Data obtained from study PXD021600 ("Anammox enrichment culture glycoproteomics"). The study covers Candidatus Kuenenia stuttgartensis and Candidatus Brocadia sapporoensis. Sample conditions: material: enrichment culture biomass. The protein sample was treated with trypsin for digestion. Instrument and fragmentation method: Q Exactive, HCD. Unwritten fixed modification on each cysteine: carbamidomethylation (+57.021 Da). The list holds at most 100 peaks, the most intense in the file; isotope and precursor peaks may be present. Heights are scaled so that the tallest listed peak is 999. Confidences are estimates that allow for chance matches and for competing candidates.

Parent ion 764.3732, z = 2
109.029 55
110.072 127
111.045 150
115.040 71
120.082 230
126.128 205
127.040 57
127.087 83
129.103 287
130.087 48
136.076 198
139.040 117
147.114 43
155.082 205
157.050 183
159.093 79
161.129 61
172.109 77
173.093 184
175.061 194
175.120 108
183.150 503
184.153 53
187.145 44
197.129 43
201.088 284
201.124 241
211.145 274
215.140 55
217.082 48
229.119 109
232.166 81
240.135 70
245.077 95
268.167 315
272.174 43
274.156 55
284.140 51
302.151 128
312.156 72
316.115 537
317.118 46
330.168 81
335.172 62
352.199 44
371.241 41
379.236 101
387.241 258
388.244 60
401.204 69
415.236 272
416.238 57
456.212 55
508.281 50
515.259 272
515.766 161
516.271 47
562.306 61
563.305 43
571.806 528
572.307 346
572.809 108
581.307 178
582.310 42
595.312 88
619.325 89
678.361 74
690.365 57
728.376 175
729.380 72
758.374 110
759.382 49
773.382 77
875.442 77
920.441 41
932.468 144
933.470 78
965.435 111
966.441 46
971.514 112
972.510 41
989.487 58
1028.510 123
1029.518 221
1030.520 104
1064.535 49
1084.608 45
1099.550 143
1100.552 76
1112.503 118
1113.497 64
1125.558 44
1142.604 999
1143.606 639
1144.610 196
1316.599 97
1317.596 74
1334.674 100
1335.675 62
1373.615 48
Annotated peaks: no assignments
First choice: unknown